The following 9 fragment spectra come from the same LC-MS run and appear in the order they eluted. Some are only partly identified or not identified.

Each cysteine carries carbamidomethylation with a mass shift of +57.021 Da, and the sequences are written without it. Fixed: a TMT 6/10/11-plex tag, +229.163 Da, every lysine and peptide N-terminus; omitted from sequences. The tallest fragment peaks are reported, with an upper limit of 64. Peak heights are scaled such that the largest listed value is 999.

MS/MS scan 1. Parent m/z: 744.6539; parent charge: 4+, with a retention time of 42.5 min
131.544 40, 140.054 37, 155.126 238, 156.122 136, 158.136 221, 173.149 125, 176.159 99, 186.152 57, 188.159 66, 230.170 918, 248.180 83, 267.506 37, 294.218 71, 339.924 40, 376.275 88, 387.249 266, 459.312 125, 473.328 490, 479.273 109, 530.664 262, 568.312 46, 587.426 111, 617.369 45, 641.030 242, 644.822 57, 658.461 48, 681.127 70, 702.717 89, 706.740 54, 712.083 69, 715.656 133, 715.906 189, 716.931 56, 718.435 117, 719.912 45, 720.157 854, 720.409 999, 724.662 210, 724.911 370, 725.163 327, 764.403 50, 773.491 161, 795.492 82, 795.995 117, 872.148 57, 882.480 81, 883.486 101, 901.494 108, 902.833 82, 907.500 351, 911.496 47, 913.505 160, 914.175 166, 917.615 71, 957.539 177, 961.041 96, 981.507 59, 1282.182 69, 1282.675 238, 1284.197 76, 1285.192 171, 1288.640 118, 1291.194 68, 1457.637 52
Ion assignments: 376.275: y1 | 473.328: y2 | 917.615: y4 | 459.312: y4^2+ | 795.492: y8^2+ | 530.664: y8^3+ | 961.041: y11^2+ | 641.030: y11^3+ | 587.426: b1 | 294.218: b1^2+ | 658.461: b2 | 773.491: b3 | 387.249: b3^2+ | 957.539: b5-H3PO4 | 479.273: b5-H3PO4^2+ | 1288.640: b8-H3PO4 | 644.822: b8-H3PO4^2+ | 720.157: parent-H3PO4^4+ | 230.170: cleaved tag | 720.409: parent-H3PO4^4+ isotope | 795.995: y8^2+ isotope
Proposed sequence: KADS[Phospho]DSEDKGEESKPK (0.98)
Chemical formula: C110[13C]20H217N25[15N]5O45P
Matched intensity: 53%
Observed mass: 2974.586 Da

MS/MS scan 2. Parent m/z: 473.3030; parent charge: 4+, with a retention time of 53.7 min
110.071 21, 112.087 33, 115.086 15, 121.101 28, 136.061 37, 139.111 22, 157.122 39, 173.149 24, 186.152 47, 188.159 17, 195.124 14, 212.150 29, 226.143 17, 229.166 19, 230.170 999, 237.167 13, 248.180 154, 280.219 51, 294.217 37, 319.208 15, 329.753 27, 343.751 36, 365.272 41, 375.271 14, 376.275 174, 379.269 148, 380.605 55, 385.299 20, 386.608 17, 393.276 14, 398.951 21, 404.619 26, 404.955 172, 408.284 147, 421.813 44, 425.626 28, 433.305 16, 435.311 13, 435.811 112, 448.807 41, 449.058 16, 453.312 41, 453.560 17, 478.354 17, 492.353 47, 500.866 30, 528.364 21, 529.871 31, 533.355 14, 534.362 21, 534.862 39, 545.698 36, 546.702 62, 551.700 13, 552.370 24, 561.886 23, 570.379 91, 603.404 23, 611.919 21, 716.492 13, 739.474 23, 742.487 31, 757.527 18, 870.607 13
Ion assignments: 376.275: y1 | 237.167: y2^2+ | 570.379: y3 | 294.217: b1^2+ | 343.751: b2^2+ | 757.527: b3 | 379.269: b3^2+ | 870.607: b4 | 435.811: b4^2+ | 492.353: b5^2+ | 380.605: b6^3+ | 552.370: y3-H2O | 603.404: y9-H3PO4^2+ | 561.886: b6-NH3^2+ | 611.919: b7-H3PO4^2+ | 448.807: parent-H3PO4^4+ | 112.087: imm(R-NH3) | 230.170: cleaved tag | 449.058: parent-H3PO4^4+ isotope
Proposed sequence: KVAIIRT[Phospho]PPK (0.99)
Chemical formula: C76[13C]12H156N18[15N]3O21P
Matched intensity: 55%
Observed mass: 1889.183 Da

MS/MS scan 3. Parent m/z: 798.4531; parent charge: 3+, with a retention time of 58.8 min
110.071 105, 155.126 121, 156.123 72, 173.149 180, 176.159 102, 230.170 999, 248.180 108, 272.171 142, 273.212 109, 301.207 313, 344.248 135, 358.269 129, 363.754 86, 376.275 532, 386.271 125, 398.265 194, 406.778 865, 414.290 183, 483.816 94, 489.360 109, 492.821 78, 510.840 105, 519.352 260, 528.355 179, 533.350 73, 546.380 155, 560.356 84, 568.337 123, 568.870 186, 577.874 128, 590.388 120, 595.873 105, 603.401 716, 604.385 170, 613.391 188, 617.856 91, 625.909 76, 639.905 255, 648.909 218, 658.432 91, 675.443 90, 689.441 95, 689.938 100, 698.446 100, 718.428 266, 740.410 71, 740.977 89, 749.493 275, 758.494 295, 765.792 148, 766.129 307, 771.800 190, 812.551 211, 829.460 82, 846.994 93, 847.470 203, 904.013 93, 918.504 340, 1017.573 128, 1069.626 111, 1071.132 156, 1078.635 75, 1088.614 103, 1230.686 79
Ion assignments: 376.275: y1 | 489.360: y2 | 546.380: y3 | 603.401: y4 | 718.428: y5 | 847.470: y6 | 918.504: y7 | 1017.573: y8 | 1088.614: y9 | 1230.686: y11 | 386.271: b1 | 617.856: b7^2+ | 829.460: y6-H2O | 363.754: b2-NH3^2+ | 812.551: b3-H3PO4 | 406.778: b3-H3PO4^2+ | 483.816: b5-H3PO4^2+ | 533.350: b6-H3PO4^2+ | 568.870: b7-H3PO4^2+ | 604.385: b8-H3PO4^2+ | 639.905: b9-H3PO4^2+ | 689.441: b10-H3PO4^2+ | 846.994: b13-H3PO4^2+ | 904.013: b15-H3PO4^2+ | 765.792: parent-H3PO4^3+ | 230.170: cleaved tag | 689.938: b10-H3PO4^2+ isotope | 766.129: parent-H3PO4^3+ isotope
Proposed sequence: RKS[Phospho]PGVAAAVAEDGGLK (0.99)
Chemical formula: C93[13C]12H181N25[15N]3O32P
Matched intensity: 57%
Observed mass: 2392.337 Da

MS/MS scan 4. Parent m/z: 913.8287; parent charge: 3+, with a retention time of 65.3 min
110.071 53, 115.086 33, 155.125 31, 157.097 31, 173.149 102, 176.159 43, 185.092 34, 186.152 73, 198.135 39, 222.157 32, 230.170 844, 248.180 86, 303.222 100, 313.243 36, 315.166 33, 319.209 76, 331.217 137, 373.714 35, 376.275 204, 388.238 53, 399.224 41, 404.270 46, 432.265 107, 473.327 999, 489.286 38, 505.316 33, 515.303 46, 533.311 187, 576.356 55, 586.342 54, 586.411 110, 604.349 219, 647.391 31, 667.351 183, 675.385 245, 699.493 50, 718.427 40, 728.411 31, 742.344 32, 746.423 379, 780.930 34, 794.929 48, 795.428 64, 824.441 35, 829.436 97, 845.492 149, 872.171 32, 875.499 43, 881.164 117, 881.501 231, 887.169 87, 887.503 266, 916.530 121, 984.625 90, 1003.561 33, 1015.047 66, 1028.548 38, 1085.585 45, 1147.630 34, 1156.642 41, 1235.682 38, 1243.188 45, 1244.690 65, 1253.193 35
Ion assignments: 376.275: y1 | 473.327: y2 | 586.411: y3 | 699.493: y4 | 984.625: y7 | 331.217: b1 | 432.265: b2 | 533.311: b3 | 604.349: b4 | 675.385: b5 | 746.423: b6 | 845.492: b7 | 916.530: b8 | 1003.561: b9 | 794.929: b15^2+ | 515.303: b3-H2O | 586.342: b4-H2O | 728.411: b6-H2O | 829.436: b16-H3PO4^2+ | 1028.548: b20-H3PO4^2+ | 303.222: a1 | 404.270: a2 | 505.316: a3 | 576.356: a4 | 647.391: a5 | 718.427: a6 | 881.164: parent-H3PO4^3+ | 157.097: internal PS-CO | 185.092: internal PS | 315.166: internal TAAA | 399.224: internal PSTL | 230.170: cleaved tag | 795.428: b15^2+ isotope | 881.501: parent-H3PO4^3+ isotope
Proposed sequence: TTTAAAVASTGPSSRS[Phospho]PSTLLPK (0.85)
Chemical formula: C109[13C]8H202N29[15N]2O41P
Matched intensity: 74%
Observed mass: 2738.464 Da

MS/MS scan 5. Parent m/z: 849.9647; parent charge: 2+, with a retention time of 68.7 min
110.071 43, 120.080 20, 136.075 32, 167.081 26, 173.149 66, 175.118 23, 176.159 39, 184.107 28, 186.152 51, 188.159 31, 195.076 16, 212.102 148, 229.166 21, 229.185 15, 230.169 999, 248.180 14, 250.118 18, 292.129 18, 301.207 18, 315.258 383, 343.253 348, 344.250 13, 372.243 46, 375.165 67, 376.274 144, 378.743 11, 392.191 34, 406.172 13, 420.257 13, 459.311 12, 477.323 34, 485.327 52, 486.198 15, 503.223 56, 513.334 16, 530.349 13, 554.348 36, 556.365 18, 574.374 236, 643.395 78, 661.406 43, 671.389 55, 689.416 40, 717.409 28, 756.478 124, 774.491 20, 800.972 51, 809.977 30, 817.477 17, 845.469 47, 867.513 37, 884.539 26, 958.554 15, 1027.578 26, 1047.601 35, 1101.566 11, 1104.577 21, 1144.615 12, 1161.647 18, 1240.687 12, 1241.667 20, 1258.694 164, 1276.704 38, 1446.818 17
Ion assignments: 376.274: y1 | 477.323: y2 | 574.374: y3 | 343.253: b1 | 554.348: b3 | 717.409: b4 | 845.469: b5 | 958.554: b6 | 459.311: y2-H2O | 556.365: y3-H2O | 643.395: y4-H3PO4 | 756.478: y5-H3PO4 | 378.743: y5-H3PO4^2+ | 884.539: y6-H3PO4 | 1047.601: y7-H3PO4 | 1161.647: y8-H3PO4 | 1258.694: y9-H3PO4 | 1027.578: b7-H3PO4 | 315.258: a1 | 689.416: a4 | 817.477: a5 | 800.972: parent-H3PO4^2+ | 184.107: internal PN-CO | 212.102: internal PN | 292.129: internal YQ | 375.165: internal PNY | 406.172: internal NYQ | 503.223: internal PNYQ | 136.075: imm(Y) | 230.169: cleaved tag
Proposed sequence: IPNYQLS[Phospho]PTK (0.99)
Chemical formula: C69[13C]8H126N15[15N]2O23P
Matched intensity: 78%
Observed mass: 1697.915 Da

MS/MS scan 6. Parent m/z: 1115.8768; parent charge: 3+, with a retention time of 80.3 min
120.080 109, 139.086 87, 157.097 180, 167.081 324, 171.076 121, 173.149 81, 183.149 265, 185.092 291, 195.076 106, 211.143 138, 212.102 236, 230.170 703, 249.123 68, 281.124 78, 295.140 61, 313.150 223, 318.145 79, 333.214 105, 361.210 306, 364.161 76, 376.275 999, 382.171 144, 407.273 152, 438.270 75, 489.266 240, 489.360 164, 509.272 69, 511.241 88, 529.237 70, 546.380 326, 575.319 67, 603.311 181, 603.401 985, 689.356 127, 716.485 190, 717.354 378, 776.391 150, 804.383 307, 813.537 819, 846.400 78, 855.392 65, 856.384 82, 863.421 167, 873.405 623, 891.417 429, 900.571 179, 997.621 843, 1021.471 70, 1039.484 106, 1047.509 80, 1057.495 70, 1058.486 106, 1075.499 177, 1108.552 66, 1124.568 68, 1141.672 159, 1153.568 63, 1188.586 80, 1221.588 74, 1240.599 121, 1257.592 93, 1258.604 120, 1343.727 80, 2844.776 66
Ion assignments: 376.275: y1 | 489.360: y2 | 546.380: y3 | 603.401: y4 | 716.485: y5 | 813.537: y6 | 407.273: y6^2+ | 900.571: y7 | 997.621: y8 | 1141.672: y10 | 1343.727: y12 | 361.210: b1 | 489.266: b2 | 603.311: b3 | 717.354: b4 | 804.383: b5 | 891.417: b6 | 1075.499: b8 | 1188.586: b9 | 873.405: b6-H2O | 1057.495: b8-H2O | 333.214: a1 | 575.319: a3 | 689.356: a4 | 776.391: a5 | 863.421: a6 | 1047.509: a8 | 157.097: internal SP-CO | 167.081: internal SP-H2O | 183.149: internal PL-CO | 185.092: internal SP | 211.143: internal PL | 212.102: internal PN | 249.123: internal FT | 295.140: internal PNT-H2O | 313.150: internal PNT | 438.270: internal PLGGI | 509.272: internal PSPLGG | 120.080: imm(F) | 230.170: cleaved tag
Proposed sequence: MQNNSSPSIS[Phospho]PNTSFTSDGSPSPLGGIK (0.65) / MQNNSSPSISPNTS[Phospho]FTSDGSPSPLGGIK (0.15) / MQNNSSPSISPNT[Phospho]SFTSDGSPSPLGGIK (0.10) / MQNNSSPSISPNTSFT[Phospho]SDGSPSPLGGIK (0.05)
Positional isomers that this scan does not fully resolve.
Observed mass: 3344.609 Da

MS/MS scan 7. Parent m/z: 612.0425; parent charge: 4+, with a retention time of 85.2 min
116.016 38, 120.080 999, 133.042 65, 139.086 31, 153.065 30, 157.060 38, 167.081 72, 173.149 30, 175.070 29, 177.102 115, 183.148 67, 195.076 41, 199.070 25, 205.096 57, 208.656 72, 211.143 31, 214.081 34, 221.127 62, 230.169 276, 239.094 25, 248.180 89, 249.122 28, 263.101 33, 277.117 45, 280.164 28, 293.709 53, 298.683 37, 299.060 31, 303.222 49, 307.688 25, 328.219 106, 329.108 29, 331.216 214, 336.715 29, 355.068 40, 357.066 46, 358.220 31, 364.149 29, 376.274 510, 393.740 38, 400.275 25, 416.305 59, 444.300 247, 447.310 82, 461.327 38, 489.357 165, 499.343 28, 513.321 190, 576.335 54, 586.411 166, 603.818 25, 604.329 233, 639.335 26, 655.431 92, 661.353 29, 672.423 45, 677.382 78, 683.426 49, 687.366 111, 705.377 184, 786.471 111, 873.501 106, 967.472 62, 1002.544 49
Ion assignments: 376.274: y1 | 489.357: y2 | 586.411: y3 | 293.709: y3^2+ | 331.216: b1 | 444.300: b2 | 604.329: b3 | 705.377: b4 | 967.472: b6 | 655.431: y4-H3PO4 | 328.219: y4-H3PO4^2+ | 786.471: y5-H3PO4 | 393.740: y5-H3PO4^2+ | 873.501: y6-H3PO4 | 1002.544: y7-H3PO4 | 603.818: y9-H3PO4^2+ | 687.366: b4-H2O | 303.222: a1 | 416.305: a2 | 576.335: a3 | 677.382: a4 | 157.060: internal SS-H2O | 175.070: internal SS | 177.102: internal GF-CO | 183.148: internal PI-CO | 205.096: internal GF | 211.143: internal PI | 221.127: internal TF-CO | 249.122: internal TF | 263.101: internal FD | 277.117: internal FE | 364.149: internal TFD | 120.080: imm(F) | 133.042: imm(C(cam)) | 230.169: cleaved tag
Proposed sequence: TICTFDSSGFESMS[Phospho]PIK (0.99)
Chemical formula: C98[13C]8H168N21[15N]2O36PS2
Matched intensity: 78%
Observed mass: 2444.141 Da

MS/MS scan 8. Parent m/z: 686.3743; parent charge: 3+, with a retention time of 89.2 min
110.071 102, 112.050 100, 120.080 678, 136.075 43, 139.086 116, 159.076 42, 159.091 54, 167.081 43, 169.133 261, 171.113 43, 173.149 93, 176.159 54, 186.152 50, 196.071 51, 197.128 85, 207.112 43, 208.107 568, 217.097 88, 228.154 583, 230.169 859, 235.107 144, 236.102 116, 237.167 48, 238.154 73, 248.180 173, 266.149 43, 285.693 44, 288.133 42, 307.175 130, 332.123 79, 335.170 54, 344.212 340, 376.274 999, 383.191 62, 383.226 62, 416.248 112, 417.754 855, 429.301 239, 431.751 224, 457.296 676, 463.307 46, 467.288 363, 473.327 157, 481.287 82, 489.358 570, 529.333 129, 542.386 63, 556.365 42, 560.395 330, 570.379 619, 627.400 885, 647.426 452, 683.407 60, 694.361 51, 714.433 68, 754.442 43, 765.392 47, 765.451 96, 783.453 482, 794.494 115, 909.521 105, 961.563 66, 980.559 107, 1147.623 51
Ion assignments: 376.274: y1 | 489.358: y2 | 560.395: y3 | 647.426: y4 | 794.494: y5 | 909.521: y6 | 980.559: y7 | 344.212: b1 | 457.296: b2 | 570.379: b3 | 627.400: b4 | 714.433: b5 | 783.453: b6-H3PO4 | 429.301: a2 | 542.386: a3 | 159.076: internal SA | 169.133: internal PV-CO | 171.113: internal IG | 197.128: internal PV | 207.112: internal FS-CO | 217.097: internal FS-H2O | 235.107: internal FS | 383.191: internal PVAD | 120.080: imm(F) | 230.169: cleaved tag
Proposed sequence: NIIGSS[Phospho]PVADFSAIK (0.98)
Chemical formula: C84[13C]8H152N19[15N]2O29P
Matched intensity: 62%
Observed mass: 2056.101 Da

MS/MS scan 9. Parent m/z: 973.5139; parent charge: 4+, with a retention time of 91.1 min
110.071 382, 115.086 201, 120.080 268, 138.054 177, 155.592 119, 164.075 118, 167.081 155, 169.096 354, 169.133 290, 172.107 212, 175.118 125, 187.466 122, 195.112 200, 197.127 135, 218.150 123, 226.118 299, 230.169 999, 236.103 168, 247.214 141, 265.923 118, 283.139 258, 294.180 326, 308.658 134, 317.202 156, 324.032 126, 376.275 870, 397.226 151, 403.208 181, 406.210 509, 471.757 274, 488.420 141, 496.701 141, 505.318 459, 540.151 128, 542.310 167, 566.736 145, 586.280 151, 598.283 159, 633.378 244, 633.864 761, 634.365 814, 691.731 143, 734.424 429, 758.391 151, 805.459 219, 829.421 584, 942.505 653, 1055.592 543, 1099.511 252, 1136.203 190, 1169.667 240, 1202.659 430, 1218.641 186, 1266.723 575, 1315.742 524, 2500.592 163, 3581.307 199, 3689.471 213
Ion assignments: 376.275: y1 | 505.318: y2 | 633.378: y3 | 734.424: y4 | 805.459: y5 | 1169.667: y9 | 1266.723: y10 | 633.864: y10^2+ | 317.202: b1 | 542.310: b3 | 758.391: b5 | 829.421: b6 | 942.505: b7 | 1055.592: b8 | 1202.659: b9 | 1315.742: b10 | 169.096: internal PA | 169.133: internal PV-CO | 195.112: internal PP | 197.127: internal PV | 226.118: internal PQ | 283.139: internal GPQ | 294.180: internal PPV | 598.283: internal PAATQE | 110.071: imm(H) | 120.080: imm(F) | 230.169: cleaved tag | 634.365: y10^2+ isotope
Proposed sequence: SPQESALLFIPVHS[Phospho]PSTEGPQLPPVPAATQEK (0.65) / SPQESALLFIPVHSPS[Phospho]TEGPQLPPVPAATQEK (0.15) / SPQESALLFIPVHSPST[Phospho]EGPQLPPVPAATQEK (0.10)
Positional isomers that this scan does not fully resolve.
Observed mass: 3890.026 Da

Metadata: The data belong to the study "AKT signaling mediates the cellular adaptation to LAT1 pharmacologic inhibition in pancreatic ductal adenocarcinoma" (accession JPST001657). The sample material stems from Homo sapiens. The protease here was trypsin. MS instrument: Q Exactive.